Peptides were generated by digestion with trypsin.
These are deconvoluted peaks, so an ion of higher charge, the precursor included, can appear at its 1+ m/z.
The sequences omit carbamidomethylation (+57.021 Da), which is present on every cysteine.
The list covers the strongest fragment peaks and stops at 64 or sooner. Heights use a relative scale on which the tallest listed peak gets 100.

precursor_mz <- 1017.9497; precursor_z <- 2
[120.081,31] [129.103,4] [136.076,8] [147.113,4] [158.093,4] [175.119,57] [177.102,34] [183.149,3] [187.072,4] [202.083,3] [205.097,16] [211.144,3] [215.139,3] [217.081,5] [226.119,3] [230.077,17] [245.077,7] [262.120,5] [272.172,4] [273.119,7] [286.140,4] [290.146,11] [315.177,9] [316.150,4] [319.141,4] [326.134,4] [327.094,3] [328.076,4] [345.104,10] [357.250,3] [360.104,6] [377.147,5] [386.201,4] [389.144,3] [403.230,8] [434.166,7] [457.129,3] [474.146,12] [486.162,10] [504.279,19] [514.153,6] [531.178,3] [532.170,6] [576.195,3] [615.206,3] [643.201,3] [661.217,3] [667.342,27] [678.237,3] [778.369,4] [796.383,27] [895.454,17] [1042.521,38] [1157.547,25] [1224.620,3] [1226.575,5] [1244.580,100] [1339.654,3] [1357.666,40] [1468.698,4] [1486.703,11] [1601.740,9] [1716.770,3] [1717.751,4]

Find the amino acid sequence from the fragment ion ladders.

The precursor ion at m/z 1017.9497 carries charge 2+, so its neutral mass is 2033.885 Da.

Reading from the C-terminal end, the y series starts at water plus a proton (19.018):
y1 175.119: +156.101 = R
y2 290.146: +115.027 = D
y3 403.230: +113.084 = L/I
y4 504.279: +101.049 = T
y5 667.342: +163.063 = Y
y6 796.383: +129.041 = E
y7 895.454: +99.071 = V
y8 1042.521: +147.067 = F
y9 1157.547: +115.026 = D
y10 1244.580: +87.033 = S
y11 1357.666: +113.086 = L/I
y12 1486.703: +129.037 = E
y13 1601.740: +115.037 = D
y14 1716.770: +115.030 = D
From the last y ion to the intact peptide (MH+): 318.12 = a gap of unknown composition

The b ions, taken from the N-terminus, build up from a proton (1.007):
b2 205.097: +204.090 = possibly F + G (order not shown)
b3 319.141: +114.044 = N
b4 434.166: +115.025 = D
b6 678.237: +244.071 = possibly D + E, or M(+15.99) + P (order not shown)

Sequence with mass gaps: {204.090}NDDELSDFVEYTLDR. Read L as L or I.

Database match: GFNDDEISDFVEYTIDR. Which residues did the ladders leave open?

- GF: calculated 204.090, observed 204.090
Its calculated mass is 2033.885 Da, and the precursor gives 2033.885.

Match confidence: very strong
Peak labels:
120.081 → Imm-F
136.076 → Imm-Y
158.093 → y1-NH3
175.119 → y1
177.102 → a2
202.083 → internal-ND-CO
205.097 → b2
215.139 → internal-TI
217.081 → internal-DE-CO
230.077 → internal-ND
245.077 → internal-DE
262.120 → internal-FN
273.119 → y2-NH3
290.146 → y2
316.150 → internal-ISD
319.141 → b3
345.104 → internal-NDD
360.104 → internal-DDE
377.147 → internal-FND
386.201 → y3-NH3
403.230 → y3
434.166 → b4
474.146 → internal-NDDE
504.279 → y4
532.170 → b5-NH3
661.217 → b6-NH3
667.342 → y5
678.237 → b6
778.369 → y6-H2O
796.383 → y6
895.454 → y7
1042.521 → y8
1157.547 → y9
1226.575 → y10-H2O
1244.580 → y10
1339.654 → y11-H2O
1357.666 → y11
1468.698 → y12-H2O
1486.703 → y12
1601.740 → y13
1716.770 → y14